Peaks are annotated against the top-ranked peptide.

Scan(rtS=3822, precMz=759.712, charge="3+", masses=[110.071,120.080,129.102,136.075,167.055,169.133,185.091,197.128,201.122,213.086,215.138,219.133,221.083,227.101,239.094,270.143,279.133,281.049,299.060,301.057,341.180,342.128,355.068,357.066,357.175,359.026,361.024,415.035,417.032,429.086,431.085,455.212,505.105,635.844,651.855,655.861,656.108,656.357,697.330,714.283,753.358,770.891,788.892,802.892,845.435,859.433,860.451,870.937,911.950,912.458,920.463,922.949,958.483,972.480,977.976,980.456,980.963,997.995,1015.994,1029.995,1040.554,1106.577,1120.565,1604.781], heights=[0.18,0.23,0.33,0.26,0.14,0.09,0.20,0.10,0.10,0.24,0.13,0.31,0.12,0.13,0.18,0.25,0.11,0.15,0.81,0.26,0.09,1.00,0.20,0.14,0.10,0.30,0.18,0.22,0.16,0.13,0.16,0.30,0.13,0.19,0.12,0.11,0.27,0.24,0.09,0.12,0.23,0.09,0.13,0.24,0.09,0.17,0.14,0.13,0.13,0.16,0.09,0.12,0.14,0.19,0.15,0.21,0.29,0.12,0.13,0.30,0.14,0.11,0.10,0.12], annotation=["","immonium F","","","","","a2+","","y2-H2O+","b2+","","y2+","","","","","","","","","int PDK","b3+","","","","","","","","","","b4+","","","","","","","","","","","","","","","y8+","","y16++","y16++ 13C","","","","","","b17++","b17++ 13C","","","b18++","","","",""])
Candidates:
- DPELPDKNM[+15.9949]FTINRNTGVIS - 90%
Modifications: oxidation on M9
Chemical formula: C97H157N27O34S
Theoretical neutral mass: 2276.1107 Da
Intensity explained: 30%
Cleavages seen: 6 of 19
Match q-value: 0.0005
Source protein: Cadherin-1 (CDH1, P12830)
Residues whose order the peaks leave open: D1-P2, P5-I12, N13-G17, I19-S20

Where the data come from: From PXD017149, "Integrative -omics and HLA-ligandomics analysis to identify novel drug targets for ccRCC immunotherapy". The sample was prepared from Homo sapiens. Sample preparation did not include digestion with a protease. Note that the data were acquired on LTQ Orbitrap with HCD fragmentation.